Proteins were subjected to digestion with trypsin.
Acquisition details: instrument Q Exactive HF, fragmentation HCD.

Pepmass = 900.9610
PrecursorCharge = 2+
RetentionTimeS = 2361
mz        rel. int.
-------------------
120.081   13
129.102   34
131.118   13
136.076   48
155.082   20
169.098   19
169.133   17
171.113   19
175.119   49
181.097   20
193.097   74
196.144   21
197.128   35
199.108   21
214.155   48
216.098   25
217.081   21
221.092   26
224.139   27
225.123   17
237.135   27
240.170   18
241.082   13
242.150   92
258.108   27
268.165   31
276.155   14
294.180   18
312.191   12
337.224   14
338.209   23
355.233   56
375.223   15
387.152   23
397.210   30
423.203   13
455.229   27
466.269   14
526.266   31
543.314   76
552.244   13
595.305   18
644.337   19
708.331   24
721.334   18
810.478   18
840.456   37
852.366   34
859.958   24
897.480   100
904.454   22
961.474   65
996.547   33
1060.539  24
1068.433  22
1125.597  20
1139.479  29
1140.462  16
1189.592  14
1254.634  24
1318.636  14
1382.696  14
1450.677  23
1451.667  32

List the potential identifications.
QLLQEEVGPVGVETM(+15.99)R (prob. 99%)

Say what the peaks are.
175.119 y1; 214.155 a2; 224.139 b2-H2O; 225.123 b2-NH3; 242.150 b2; 337.224 b3-H2O; 338.209 b3-NH3; 355.233 b3; 387.152 internal QEE; 423.203 y3; 466.269 b4-NH3; 552.244 y4; 595.305 y11^2; 644.337 y6-CH4SO; 708.331 y6; 840.456 b7; 897.480 b8; 904.454 y8; 961.474 y9; 996.547 y10-CH4SO; 1060.539 y10; 1189.592 y11; 1254.634 y12-CH4SO; 1318.636 y12; 1382.696 y13-CH4SO